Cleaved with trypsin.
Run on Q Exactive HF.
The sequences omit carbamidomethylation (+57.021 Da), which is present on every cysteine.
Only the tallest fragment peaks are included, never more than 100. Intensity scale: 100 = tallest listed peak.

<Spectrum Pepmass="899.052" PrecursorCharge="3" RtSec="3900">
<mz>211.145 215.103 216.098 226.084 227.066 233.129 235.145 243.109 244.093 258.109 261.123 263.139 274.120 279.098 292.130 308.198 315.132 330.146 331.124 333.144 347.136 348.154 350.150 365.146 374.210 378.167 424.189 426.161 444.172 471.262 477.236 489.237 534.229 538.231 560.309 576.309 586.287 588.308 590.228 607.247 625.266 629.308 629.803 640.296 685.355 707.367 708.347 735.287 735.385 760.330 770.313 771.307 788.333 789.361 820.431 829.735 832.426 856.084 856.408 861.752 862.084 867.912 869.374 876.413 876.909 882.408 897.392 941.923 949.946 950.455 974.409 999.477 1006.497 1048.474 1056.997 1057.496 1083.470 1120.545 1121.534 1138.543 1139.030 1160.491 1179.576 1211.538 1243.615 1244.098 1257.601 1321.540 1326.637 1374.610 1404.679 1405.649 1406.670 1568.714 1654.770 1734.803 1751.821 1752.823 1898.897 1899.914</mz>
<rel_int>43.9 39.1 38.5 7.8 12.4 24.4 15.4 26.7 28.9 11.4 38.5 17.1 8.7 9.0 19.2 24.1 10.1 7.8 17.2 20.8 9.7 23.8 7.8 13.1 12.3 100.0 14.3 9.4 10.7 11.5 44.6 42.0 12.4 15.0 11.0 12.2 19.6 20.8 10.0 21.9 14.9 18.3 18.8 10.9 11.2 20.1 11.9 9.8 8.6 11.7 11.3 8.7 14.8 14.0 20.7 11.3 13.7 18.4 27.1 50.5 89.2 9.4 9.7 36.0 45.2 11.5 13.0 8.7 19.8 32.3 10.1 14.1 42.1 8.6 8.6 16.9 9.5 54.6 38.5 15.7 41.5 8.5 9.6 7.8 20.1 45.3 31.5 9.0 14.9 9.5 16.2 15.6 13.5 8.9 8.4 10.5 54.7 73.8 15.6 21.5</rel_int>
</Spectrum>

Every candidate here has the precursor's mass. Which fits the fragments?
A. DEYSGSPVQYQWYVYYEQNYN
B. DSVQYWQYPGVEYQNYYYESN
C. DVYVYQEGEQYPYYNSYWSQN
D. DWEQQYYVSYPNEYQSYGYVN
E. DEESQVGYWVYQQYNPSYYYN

C. The number of matched b and y ions is 1 for A, 0 for B, 12 for C, 0 for D and 0 for E.

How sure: high, 99%
Peak identities:
- 261.123: y2
- 348.154: y3
- 534.229: y4
- 1321.540: y10
- 215.103: b2
- 378.167: b3
- 477.236: b4
- 640.296: b5
- 897.392: b7
- 1083.470: b9
- 1211.538: b10
- 1374.610: b11
- 243.109: y2-18
- 244.093: y2-17
- 330.146: y3-18
- 331.124: y3-17